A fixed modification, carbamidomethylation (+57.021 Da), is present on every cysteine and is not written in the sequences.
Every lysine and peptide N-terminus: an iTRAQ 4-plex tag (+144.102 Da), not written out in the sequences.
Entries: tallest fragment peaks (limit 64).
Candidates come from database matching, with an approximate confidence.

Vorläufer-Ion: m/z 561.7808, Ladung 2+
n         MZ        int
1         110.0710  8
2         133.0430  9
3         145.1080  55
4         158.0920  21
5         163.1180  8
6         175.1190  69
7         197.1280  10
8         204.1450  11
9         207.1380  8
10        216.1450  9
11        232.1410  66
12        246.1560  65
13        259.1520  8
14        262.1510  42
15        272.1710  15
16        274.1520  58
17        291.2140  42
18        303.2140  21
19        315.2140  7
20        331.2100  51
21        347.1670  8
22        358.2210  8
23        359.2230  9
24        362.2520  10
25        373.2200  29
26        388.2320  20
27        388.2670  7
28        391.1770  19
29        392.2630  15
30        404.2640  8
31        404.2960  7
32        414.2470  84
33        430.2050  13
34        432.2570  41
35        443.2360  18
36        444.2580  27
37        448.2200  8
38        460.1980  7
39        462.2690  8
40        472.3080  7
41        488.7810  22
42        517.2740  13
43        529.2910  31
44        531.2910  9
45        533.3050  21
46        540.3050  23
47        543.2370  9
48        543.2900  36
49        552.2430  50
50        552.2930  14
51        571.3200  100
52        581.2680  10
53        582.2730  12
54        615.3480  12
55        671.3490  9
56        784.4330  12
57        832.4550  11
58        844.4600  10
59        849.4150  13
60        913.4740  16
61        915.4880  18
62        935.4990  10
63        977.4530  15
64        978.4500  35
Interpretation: EYDPVEAR (fairly high)
Theoretical neutral mass: 1121.5475 Da; Share of listed intensity explained: 30%; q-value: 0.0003; Source protein: Microtubule-associated protein RP/EB family member 2 (Mapre2, Q8R001); Location: 165-172; Organism: Mus musculus; Measured neutral mass: 1121.547 Da; Order taken from the database: Y2-D3, P4-E6
Peak identities:
m/z 571.3200: y5
m/z 175.1190: y1
m/z 246.1560: y2
m/z 274.1520: b1
m/z 145.1080: whole tag
m/z 552.2430: b3
m/z 158.0920: y1-NH3
m/z 849.4150: y7

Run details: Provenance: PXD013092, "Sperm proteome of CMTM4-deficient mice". The sample is from Mus musculus. Sample details: material: sperm; itraq mix: Cmtm4 knockout and wild type. Protein cleavage by trypsin. MS used: Q Exactive.